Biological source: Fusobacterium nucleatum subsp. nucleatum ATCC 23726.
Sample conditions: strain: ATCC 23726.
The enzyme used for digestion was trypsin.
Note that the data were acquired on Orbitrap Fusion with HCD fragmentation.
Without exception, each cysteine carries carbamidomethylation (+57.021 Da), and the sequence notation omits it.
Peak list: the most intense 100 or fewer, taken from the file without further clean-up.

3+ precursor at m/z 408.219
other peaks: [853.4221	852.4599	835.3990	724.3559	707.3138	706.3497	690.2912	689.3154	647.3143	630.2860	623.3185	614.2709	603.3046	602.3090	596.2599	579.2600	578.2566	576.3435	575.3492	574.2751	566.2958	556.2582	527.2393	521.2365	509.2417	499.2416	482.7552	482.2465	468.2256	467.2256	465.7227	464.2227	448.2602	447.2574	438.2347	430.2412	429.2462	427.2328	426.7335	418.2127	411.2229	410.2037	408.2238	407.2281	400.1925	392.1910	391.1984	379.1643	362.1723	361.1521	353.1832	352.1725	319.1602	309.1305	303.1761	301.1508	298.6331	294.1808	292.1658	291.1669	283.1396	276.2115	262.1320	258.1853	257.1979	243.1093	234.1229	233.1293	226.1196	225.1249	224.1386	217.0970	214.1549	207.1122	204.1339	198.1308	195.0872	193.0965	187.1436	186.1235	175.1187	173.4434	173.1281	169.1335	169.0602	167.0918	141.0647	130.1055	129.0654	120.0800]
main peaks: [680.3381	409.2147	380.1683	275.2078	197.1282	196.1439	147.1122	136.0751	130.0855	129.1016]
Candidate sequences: {"QIEGGYKGDKK": "99%"}
Calculated mass: 1221.6354 Da
Matched intensity: 41%
Backbone bonds with an ion: 5 of 10
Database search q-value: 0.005
Taxon: Fusobacterium nucleatum
Residues whose order the peaks leave open: Q1-E3, G4-Y6, G8-D9
Explained peaks: {"129.1016": "y1-18", "147.1122": "y1", "136.0751": "immonium Y", "130.0855": "y1-17", "275.2078": "y2", "447.2574": "y4", "467.2256": "b5-18", "429.2462": "y4-18", "224.1386": "b2-18", "301.1508": "internal KGD", "482.2465": "y9-18^2", "575.3492": "y5", "214.1549": "a2", "130.1055": "y1-18 13C", "426.7335": "y8^2", "257.1979": "y2-18", "427.2328": "y8^2 13C", "468.2256": "b5-18 13C", "353.1832": "b3-18", "225.1249": "b2-17", "852.4599": "y8", "448.2602": "y4 13C", "410.2037": "b4-18", "465.7227": "b9-18^2", "630.2860": "b6-18", "258.1853": "y2-17", "276.2115": "y2 13C"}
Another precursor seems to contribute: HGGGAFSGK [z=2] - b2 195.0872, y2 204.1339, y3 291.1669, b4 309.1305, b5 380.1683, y4 438.2347, b6 527.2393, y6 566.2958, b7 614.2709, y7 623.3185, y8 680.3381